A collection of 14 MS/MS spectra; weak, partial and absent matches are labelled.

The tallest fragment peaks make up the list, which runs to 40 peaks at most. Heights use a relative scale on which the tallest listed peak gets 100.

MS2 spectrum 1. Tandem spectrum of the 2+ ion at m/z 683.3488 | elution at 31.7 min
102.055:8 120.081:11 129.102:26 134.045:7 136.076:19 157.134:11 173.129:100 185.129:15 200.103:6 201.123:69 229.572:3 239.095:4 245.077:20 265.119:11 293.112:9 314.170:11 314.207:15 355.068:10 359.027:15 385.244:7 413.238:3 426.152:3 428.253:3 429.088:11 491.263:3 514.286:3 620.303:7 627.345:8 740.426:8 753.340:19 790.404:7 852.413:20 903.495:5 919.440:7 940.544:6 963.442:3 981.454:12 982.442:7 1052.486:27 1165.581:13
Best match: VTLAIDQTGEYR 40%
Peak annotations: y6 = 753.340, y8 = 981.454, y9 = 1052.486, y10 = 1165.581, b2 = 201.123, b3 = 314.207, b4 = 385.244, y8-H2O = 963.442, a2 = 173.129, int(LA-CO) = 157.134, int(LA) = 185.129, int(EY-CO) = 265.119, int(EY) = 293.112, int(LAID) = 413.238, E immonium = 102.055, Y immonium = 136.076

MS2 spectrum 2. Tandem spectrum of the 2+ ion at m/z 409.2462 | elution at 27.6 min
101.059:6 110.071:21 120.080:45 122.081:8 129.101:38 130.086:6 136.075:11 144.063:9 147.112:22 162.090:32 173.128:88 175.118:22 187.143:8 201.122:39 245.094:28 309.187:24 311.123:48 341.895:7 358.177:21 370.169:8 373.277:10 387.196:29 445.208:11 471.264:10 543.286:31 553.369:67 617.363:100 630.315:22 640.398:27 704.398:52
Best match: ISPM[Oxidation]IIK 60%
Peak annotations: y1 = 147.112, y3 = 373.277, y5 = 617.363, y5 2+ = 309.187, y6 = 704.398, b2 = 201.122, b4 = 445.208, y1-H2O = 129.101, y1-NH3 = 130.086, y5-CH4SO = 553.369, y6-CH4SO = 640.398, a2 = 173.128, int(PM[Oxidation]) = 245.094, int(PM[Oxidation]I) = 358.177, int(PM[Oxidation]II) = 471.264

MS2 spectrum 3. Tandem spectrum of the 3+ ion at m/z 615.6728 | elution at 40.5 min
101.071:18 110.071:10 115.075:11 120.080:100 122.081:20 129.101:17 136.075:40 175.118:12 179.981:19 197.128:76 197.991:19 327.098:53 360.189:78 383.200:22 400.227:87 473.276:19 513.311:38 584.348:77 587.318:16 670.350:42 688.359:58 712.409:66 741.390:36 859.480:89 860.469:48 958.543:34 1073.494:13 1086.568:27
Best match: [Delta:H(2)C(2)]-IGYINTAQVFQALPQR 90%
Peak annotations: y1 = 175.118, y3 = 400.227, y4 = 513.311, y5 = 584.348, y6 = 712.409, y7 = 859.480, y8 = 958.543, b2 = 197.128, b3 = 360.189, b4 = 473.276, b5 = 587.318, b6 = 688.359, y3-NH3 = 383.200, b6-H2O = 670.350, b7-H2O = 741.390, Q immonium = 101.071, F immonium = 120.080, Y immonium = 136.075

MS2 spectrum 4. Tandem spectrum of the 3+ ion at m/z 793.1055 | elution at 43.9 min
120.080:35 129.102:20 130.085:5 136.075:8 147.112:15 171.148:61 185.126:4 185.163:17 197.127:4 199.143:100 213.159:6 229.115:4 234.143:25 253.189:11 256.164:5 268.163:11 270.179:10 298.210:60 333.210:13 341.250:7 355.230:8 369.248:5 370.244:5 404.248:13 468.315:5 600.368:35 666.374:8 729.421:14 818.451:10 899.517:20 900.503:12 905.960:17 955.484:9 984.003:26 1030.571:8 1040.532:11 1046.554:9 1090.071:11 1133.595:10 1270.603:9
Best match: VVVIGVGALDAIDSFGIEPVAVSK and a sodium ion in place of a proton (+21.982 Da), position not fixed by the fragments 90%
Peak annotations: y1 = 147.112, y2 = 234.143, y3 = 333.210, y4 = 404.248, y6 = 600.368, y9 = 899.517, y18 2+ = 905.960, y19 2+ = 955.484, y20 2+ = 984.003, y21 2+ = 1040.532, y22 2+ = 1090.071, b2 = 199.143, b3 = 298.210, b5 = 468.315, y1-H2O = 129.102, y1-NH3 = 130.085, a2 = 171.148, int(AL) = 185.126, int(VI-CO) = 185.163, int(PV) = 197.127, int(VI) = 213.159, int(ID) = 229.115, int(PVA) = 268.163, int(VIG) = 270.179, int(VVIG) = 369.248, F immonium = 120.080

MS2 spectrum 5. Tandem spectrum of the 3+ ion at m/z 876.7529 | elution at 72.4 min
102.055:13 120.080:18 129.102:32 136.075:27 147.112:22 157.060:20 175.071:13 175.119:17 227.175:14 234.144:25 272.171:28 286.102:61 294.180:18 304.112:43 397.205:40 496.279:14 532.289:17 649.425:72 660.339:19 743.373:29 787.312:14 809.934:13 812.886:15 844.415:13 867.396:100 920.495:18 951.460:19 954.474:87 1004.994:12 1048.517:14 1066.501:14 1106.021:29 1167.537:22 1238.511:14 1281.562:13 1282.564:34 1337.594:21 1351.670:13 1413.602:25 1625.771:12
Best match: SSEIDSTPSVGTDESSKFIQGVSNR as its M+1 isotope 99%
Peak annotations: y1 = 175.119, y5 = 532.289, y6 = 660.339, y8 = 920.495, y12 = 1351.670, y15 2+ = 812.886, y18 2+ = 954.474, y19 2+ = 1004.994, y20 2+ = 1048.517, y21 2+ = 1106.021, b2 = 175.071, b3 = 304.112, b2-H2O = 157.060, b3-H2O = 286.102, E immonium = 102.055, F immonium = 120.080

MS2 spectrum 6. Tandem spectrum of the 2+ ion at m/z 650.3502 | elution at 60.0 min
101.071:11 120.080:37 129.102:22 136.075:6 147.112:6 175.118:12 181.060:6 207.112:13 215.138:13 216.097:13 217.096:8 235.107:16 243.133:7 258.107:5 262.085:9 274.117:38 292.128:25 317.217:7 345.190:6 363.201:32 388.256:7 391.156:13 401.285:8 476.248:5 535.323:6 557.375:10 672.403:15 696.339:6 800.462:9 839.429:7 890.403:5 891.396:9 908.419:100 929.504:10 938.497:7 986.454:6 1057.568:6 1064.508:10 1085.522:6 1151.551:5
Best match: LEQEQN[Deamidated]GVLLR 99%
Peak annotations: y1 = 175.118, y3 = 401.285, y5 = 557.375, y6 = 672.403, y7 = 800.462, y8 = 929.504, y9 = 1057.568, b2 = 243.133, a2 = 215.138, Q immonium = 101.071

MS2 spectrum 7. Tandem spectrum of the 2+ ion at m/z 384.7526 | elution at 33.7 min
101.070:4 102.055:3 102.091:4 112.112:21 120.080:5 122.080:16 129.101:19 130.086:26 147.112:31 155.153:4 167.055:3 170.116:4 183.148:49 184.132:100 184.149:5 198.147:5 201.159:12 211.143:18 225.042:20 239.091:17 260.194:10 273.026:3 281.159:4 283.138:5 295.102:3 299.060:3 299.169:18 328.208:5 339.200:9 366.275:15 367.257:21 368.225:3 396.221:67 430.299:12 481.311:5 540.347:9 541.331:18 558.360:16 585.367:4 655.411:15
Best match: unknown

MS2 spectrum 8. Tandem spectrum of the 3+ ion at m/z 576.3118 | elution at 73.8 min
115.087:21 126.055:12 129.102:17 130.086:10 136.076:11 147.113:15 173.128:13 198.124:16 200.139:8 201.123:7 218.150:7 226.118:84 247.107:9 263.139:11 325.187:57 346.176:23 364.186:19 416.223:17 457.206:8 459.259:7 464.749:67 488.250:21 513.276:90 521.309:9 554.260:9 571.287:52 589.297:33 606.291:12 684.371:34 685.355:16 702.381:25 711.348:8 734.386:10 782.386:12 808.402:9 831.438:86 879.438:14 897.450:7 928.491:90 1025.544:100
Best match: PQVYTIPPPKEQMAK 99%
Peak annotations: y1 = 147.113, y2 = 218.150, y5 = 606.291, y6 = 734.386, y7 = 831.438, y7 2+ = 416.223, y8 = 928.491, y8 2+ = 464.749, y9 = 1025.544, y9 2+ = 513.276, b2 = 226.118, b3 = 325.187, b4 = 488.250, b5 = 589.297, b6 = 702.381, y1-H2O = 129.102, y1-NH3 = 130.086, y2-H2O = 200.139, y2-NH3 = 201.123, b5-H2O = 571.287, b6-H2O = 684.371, b6-NH3 = 685.355, a2 = 198.124, int(VY) = 263.139, int(VYT-H2O) = 346.176, int(VYT) = 364.186, int(PPKEQM) = 711.348, Y immonium = 136.076

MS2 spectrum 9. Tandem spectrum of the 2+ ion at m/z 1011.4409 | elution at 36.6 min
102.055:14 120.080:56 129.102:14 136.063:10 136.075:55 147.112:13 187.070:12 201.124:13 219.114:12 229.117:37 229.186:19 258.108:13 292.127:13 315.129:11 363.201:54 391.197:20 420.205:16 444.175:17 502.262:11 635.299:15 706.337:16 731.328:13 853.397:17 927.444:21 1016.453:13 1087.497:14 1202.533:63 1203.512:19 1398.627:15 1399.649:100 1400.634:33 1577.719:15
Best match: ADQEFDIDAYFASQSEGK as its M+1 isotope 99%
Peak annotations: y1 = 147.112, y4 = 420.205, y6 = 635.299, y7 = 706.337, y8 = 853.397, y9 = 1016.453, y10 = 1087.497, y11 = 1202.533, y14 = 1577.719, b2 = 187.070, b3 = 315.129, b4 = 444.175, y1-H2O = 129.102, int(DI-CO) = 201.124, int(FA) = 219.114, int(DI) = 229.117, int(QE) = 258.108, E immonium = 102.055, F immonium = 120.080, Y immonium = 136.075

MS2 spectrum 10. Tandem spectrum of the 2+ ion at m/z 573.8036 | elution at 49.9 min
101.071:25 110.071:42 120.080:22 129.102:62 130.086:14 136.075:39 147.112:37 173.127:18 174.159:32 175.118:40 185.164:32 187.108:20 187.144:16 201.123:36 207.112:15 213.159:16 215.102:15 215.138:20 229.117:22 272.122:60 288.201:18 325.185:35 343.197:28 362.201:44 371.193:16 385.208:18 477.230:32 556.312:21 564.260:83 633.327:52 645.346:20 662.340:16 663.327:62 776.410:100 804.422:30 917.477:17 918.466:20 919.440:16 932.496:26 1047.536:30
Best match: DALGKAQTGTGK 60%
Peak annotations: y1 = 147.112, y4 = 362.201, y7 = 662.340, b6 = 556.312, y1-H2O = 129.102, y1-NH3 = 130.086, y2-NH3 = 187.108, Q immonium = 101.071

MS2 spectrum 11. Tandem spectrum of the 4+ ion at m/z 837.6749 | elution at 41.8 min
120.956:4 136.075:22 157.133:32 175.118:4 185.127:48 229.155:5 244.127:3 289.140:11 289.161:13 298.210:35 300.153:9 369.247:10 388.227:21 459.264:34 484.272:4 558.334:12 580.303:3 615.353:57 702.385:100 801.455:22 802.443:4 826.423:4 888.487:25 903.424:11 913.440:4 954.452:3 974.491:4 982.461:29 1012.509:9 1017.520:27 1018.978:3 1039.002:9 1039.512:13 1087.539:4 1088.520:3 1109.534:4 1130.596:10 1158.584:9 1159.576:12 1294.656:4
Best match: ALLADSTATSVGALLGTSNTTSYIESVSGVAVGGR and a sodium ion in place of a proton (+21.982 Da), position not fixed by the fragments 90%
Peak annotations: y1 = 175.118, y3 = 289.161, y4 = 388.227, y5 = 459.264, y6 = 558.334, y7 = 615.353, y8 = 702.385, y9 = 801.455, y10 = 888.487, y11 = 1039.512, y18 2+ = 903.424, y20 2+ = 982.461, y21 2+ = 1039.002, y24 2+ = 1159.576, b2 = 185.127, b3 = 298.210, b4 = 369.247, b5 = 484.272, b13 = 1158.584, b9-H2O = 826.423, a2 = 157.133, a13 = 1130.596, int(SVG) = 244.127, int(LAD) = 300.153, Y immonium = 136.075

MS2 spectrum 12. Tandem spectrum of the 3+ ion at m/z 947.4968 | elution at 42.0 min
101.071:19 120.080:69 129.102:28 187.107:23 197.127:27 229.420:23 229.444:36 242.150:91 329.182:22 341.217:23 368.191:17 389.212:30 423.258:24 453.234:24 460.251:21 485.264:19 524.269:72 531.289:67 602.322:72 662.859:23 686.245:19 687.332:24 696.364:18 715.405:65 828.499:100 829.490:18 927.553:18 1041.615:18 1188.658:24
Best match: AAVVSGPAAAAAVEEQTEFNVILAAAGANK 90%
Peak annotations: y4 = 389.212, y5 = 460.251, y6 = 531.289, y7 = 602.322, y8 = 715.405, y9 = 828.499, y10 = 927.553, y11 = 1041.615, y12 = 1188.658, b3 = 242.150, b4 = 341.217, b6 = 485.264, y1-H2O = 129.102, int(VS) = 187.107, Q immonium = 101.071, F immonium = 120.080

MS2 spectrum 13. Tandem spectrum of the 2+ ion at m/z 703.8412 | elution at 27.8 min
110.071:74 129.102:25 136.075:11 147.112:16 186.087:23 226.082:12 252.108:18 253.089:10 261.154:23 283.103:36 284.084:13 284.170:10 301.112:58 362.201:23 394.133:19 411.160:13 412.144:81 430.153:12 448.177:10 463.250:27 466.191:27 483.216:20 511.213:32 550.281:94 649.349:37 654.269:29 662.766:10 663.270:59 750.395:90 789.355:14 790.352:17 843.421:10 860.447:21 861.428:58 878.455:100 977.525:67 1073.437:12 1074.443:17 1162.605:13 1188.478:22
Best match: ENGQ[Deamidated]VQTVSTTNK 75% / EN[Deamidated]GQVQTVSTTNK 10% / ENGQVQTVSTTNK as its M+1 isotope 10%
Peak annotations (first sequence): y1 = 147.112, y2 = 261.154, y3 = 362.201, y4 = 463.250, y5 = 550.281, y6 = 649.349, y7 = 750.395, y8 = 878.455, y9 = 977.525, b3 = 301.112, b4 = 430.153, y1-H2O = 129.102, y8-H2O = 860.447, y8-NH3 = 861.428, b2-H2O = 226.082, b3-H2O = 283.103, b3-NH3 = 284.084, b4-H2O = 412.144, b5-H2O = 511.213

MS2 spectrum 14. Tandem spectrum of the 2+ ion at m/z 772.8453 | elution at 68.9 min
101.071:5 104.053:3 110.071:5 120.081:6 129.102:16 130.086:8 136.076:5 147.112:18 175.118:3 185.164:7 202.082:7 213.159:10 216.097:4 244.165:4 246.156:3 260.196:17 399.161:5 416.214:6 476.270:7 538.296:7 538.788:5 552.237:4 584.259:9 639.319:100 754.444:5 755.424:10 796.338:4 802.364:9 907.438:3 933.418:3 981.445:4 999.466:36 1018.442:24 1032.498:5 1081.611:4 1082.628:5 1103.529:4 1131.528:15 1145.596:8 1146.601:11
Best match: SNNTEPFWH[Oxidation]PDGK 30% / SNNTEPFW[Oxidation]HPDGK 10%
Too few site-determining ions to place the modification firmly.
Peak annotations (first sequence): y1 = 147.112, y4 = 416.214, y8 = 999.466, b2 = 202.082, y1-H2O = 129.102, y1-NH3 = 130.086, y5-NH3 = 552.237, y8-H2O = 981.445, b4-H2O = 399.161, int(PFWH[Oxidation]) = 584.259, int(PFWH[Oxidation]PD) = 796.338, H immonium = 110.071, F immonium = 120.081

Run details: The biological source of the sample is Vibrio cholerae O1 biovar El Tor str. N16961. Protease: trypsin. Fragmentation was carried out by HCD, with Q Exactive Plus as the instrument.